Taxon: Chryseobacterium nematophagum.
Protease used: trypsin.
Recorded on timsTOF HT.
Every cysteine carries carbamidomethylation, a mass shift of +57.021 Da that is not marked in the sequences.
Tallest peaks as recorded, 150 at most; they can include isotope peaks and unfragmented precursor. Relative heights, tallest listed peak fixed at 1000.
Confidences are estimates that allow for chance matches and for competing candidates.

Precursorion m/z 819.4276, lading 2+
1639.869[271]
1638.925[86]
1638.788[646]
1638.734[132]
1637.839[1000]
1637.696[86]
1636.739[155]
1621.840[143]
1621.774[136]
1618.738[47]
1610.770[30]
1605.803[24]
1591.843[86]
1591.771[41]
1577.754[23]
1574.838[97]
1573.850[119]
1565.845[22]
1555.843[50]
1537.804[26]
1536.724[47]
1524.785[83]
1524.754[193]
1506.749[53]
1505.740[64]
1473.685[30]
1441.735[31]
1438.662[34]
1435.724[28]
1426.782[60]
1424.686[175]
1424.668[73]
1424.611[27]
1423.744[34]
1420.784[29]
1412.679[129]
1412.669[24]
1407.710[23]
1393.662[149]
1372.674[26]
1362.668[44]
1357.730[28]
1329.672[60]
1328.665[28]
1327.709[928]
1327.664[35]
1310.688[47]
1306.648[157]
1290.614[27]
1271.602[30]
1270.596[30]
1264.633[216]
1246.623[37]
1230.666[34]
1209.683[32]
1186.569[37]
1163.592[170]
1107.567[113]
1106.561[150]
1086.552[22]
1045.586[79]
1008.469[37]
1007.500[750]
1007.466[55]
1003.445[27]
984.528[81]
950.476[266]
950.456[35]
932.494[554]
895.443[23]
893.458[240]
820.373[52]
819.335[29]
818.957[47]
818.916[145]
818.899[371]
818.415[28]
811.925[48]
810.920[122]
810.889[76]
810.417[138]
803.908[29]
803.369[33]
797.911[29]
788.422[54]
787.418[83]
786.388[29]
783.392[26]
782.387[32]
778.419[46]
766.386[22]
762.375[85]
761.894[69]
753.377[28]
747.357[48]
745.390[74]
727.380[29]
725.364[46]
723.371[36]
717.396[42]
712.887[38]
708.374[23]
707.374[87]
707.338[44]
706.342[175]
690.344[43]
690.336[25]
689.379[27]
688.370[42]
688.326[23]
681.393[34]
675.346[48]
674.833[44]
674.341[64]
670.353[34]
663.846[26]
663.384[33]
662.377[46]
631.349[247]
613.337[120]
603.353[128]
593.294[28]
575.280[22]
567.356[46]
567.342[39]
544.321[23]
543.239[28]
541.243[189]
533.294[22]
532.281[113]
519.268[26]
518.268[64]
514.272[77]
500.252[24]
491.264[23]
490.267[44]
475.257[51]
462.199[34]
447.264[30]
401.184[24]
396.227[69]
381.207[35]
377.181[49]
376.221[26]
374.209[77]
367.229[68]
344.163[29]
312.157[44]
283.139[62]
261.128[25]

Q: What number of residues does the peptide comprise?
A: Its length is 16 residues.

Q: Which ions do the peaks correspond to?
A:
mz,ion
381.207,y3 +AYK
541.243,y4 +C
725.364,y6 +AI
893.458,y8 +PA
950.476,y9 +G
1007.500,y10 +G
1106.561,y11 +V
1163.592,y12 +G
1264.633,y13 +T
706.342,y14^2+ +M(+15.99)
1524.754,y15 +L
374.209,b3 +ILM(+15.99)
475.257,b4 +T
532.281,b5 +G
631.349,b6 +V
688.370,b7 +G
745.390,b8 +G
984.528,b11 +PAA
1246.623,y13-H2O
1393.662,y14-H2O
674.341,y14-CH4SO^2+
514.272,b5-H2O
613.337,b6-H2O
670.353,b7-H2O
681.393,b8-CH4SO
727.380,b8-H2O
447.264,a4
603.353,a6
717.396,a8
787.418,prec-CH4SO^2+
810.417,prec-H2O^2+
1637.839,prec
283.139,GGPA internal
689.379,b7 iso1
810.920,prec-H2O^2+ iso1
1107.567,y11 iso1

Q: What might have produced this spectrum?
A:
  ILM(+15.99)TGVGGPAAICAYK (very strong)
Probably co-isolated: DPVPANIPYQQVAAR (2+, m/z 819.93): b3 312.157, y5 544.321, b7 707.374, y8 932.494, y11 1230.666, y12 1327.709, y13 1426.782